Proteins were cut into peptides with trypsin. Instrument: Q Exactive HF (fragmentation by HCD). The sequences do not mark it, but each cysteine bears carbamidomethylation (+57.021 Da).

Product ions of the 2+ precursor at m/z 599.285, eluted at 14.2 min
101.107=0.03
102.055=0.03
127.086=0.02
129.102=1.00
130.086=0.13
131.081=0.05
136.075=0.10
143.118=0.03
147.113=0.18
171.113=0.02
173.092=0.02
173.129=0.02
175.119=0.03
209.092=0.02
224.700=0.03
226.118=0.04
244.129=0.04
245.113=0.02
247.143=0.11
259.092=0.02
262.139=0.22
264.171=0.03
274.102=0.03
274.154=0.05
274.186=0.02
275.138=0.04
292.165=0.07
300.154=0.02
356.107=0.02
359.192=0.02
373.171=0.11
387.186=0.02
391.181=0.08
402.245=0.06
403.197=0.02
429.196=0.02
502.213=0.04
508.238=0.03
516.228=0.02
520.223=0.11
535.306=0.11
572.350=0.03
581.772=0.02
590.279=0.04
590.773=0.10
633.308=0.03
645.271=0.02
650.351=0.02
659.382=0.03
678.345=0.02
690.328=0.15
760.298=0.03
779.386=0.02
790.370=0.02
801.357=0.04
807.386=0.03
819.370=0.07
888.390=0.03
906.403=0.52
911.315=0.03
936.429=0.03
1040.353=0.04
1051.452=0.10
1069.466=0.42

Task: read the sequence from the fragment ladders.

The neutral mass calculated from the precursor m/z 599.285 and charge 2+ is 1196.555 Da.

Reading the y ions from the C-terminus, with water plus a proton (19.018) as the start:
y1 147.113: +128.095 = K
y2 262.139: +115.026 = D
y3 391.181: +129.042 = E
y4 520.223: +129.042 = E
y5 633.308: +113.085 = L/I
y6 690.328: +57.020 = G
y7 819.370: +129.042 = E
y8 906.403: +87.033 = S
y9 1069.466: +163.063 = Y
Mass difference, last y ion to MH+: 128.10 = K

Here is the b series, read from the N-terminus and starting from a proton (1.007):
b2 292.165: +291.158 = a gap that fits K + Y (order open)
b4 508.238: +216.073 = a gap that fits D + T, or E + S (order open)
b6 678.345: +170.107 = a gap that fits A + V, or G + L/I (order open)
b7 807.386: +129.041 = E
b8 936.429: +129.043 = E
b9 1051.452: +115.023 = D
The last b ion falls 128.10 short of MH+ minus water, which corresponds to K

For the matched peptide, KYSEGLEEDK, the calculated mass is 1196.556 Da. Note that the steps do not separate L from I.

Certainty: 99%
Peaks accounted for: 101.107 (a1+); 102.055 (imm(E)); 129.102 (y1-H2O+); 130.086 (y1-NH3+); 136.075 (imm(Y)); 143.118 (int GL-CO); 147.113 (y1+); 171.113 (int GL); 244.129 (y2-H2O+); 245.113 (y2-NH3+); 259.092 (int EE); 262.139 (y2+); 264.171 (a2+); 274.102 (int SEG); 274.154 (b2-H2O+); 275.138 (b2-NH3+); 292.165 (b2+); 300.154 (int EGL); 373.171 (y3-H2O+); 387.186 (int SEGL); 391.181 (y3+); 429.196 (int EGLE); 502.213 (y4-H2O+); 508.238 (b4+); 520.223 (y4+); 590.279 (prec-H2O++); 590.773 (prec-NH3++); 633.308 (y5+); 650.351 (a6+); 678.345 (b6+); 690.328 (y6+); 779.386 (a7+); 801.357 (y7-H2O+); 807.386 (b7+); 819.370 (y7+); 888.390 (y8-H2O+); 906.403 (y8+); 936.429 (b8+); 1051.452 (b9+); 1069.466 (y9+)